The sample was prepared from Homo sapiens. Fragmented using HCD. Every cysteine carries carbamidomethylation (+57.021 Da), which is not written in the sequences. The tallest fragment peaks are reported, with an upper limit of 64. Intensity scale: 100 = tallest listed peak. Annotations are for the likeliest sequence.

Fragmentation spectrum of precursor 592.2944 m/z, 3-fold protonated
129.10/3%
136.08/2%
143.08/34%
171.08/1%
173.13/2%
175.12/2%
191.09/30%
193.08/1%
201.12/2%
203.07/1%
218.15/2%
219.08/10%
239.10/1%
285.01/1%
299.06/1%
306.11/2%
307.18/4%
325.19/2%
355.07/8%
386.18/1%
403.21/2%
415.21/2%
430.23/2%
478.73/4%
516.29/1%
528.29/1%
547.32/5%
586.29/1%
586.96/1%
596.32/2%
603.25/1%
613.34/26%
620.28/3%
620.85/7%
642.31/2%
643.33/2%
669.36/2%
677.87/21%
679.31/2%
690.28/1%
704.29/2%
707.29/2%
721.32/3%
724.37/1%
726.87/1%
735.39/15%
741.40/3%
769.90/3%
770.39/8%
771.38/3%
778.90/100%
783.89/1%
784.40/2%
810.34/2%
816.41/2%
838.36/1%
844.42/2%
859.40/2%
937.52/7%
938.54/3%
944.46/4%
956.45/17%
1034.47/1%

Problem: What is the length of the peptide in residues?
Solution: Its length is 15 residues.

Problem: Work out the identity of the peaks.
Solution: 175.12 y1 +R | 403.21 y3 +NN | 516.29 y4 +L | 613.34 y5 +P | 307.18 y5(2+) | 741.40 y6 +Q | 937.52 y8 +PV | 547.32 y9(2+) +R | 620.85 y10(2+) +F | 677.87 y11(2+) +N | 735.39 y12(2+) +D | 778.90 y13(2+) +S | 844.42 y14(2+) +M | 219.08 b2 +SM | 306.11 b3 +S | 838.36 b7 | 1034.47 b9 +PV | 386.18 y3-17 | 596.32 y5-17 | 724.37 y6-17 | 669.36 y11-17(2+) | 726.87 y12-17(2+) | 769.90 y13-18(2+) | 770.39 y13-17(2+) | 191.09 a2 | 586.29 precursor-18(3+) | 203.07 internal SD | 325.19 internal PVQ

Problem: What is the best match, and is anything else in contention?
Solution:
1. SMSDNFRPVQPLNNR (99%)

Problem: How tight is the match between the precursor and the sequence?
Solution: Theory gives m/z 592.2933; the error is then +1.9 ppm.